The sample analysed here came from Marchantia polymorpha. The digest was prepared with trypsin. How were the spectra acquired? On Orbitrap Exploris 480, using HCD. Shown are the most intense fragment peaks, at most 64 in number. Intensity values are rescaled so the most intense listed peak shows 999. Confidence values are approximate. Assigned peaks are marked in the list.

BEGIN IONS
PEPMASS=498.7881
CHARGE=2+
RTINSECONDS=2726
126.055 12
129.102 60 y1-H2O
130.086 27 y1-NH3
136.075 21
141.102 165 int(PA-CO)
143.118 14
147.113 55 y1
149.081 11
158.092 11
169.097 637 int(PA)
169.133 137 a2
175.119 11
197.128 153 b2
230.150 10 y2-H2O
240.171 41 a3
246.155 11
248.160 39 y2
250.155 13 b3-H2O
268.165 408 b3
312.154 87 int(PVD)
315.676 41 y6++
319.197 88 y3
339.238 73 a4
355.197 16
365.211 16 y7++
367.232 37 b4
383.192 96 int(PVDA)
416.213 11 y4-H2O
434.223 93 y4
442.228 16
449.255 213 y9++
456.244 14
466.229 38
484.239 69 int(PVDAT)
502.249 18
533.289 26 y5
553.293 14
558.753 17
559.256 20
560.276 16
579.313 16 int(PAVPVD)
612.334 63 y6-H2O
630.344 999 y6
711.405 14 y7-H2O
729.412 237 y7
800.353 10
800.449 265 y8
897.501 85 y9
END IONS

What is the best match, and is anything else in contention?
VPAVPVDATK
Conf.: 99%

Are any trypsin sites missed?
No missed sites.

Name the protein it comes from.
Dolichyl-diphosphooligosaccharide--protein glycosyltransferase subunit 2 (AXG93_3105s1190, A0A176WLM7), residues 566 to 575.